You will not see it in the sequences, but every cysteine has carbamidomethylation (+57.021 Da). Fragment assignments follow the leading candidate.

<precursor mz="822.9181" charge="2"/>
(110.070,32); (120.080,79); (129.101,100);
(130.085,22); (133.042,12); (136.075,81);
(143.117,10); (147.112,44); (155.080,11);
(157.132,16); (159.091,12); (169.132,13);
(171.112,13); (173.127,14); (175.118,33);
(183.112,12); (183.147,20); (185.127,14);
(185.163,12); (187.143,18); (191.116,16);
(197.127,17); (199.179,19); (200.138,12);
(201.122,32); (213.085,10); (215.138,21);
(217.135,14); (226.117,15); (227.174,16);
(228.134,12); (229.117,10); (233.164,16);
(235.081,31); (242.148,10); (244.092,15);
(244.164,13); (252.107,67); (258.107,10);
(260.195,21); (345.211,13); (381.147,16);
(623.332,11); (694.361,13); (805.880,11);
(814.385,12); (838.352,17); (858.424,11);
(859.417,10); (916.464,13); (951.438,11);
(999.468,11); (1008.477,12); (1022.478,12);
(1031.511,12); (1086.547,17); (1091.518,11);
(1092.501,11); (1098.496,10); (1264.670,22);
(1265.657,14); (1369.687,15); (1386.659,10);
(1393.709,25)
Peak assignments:
147.112 → y1
260.195 → y2
623.332 → y5
1264.670 → y11
1393.709 → y12
252.107 → b2
381.147 → b3
838.352 → b7
951.438 → b8
1022.478 → b9
129.101 → y1-H2O
130.085 → y1-NH3
235.081 → b2-NH3
110.070 → immonium H
120.080 → immonium F
Best candidate: NHETNELLASFELK (probable)
Modifications: none
Formula: C72H113N19O25
Calculated mass: 1643.8155 Da
Matched intensity: 40%
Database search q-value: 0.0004
Residues the ladder does not order: N1-H2, T4-L7, S10-E12

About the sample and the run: Sample details: organism: human gut metagenome; material: feces (ex vivo cultured gut microbiota). The proteins had been digested by trypsin. The peptide ions were fragmented by HCD; the mass spectrometer was Orbitrap Exploris 480.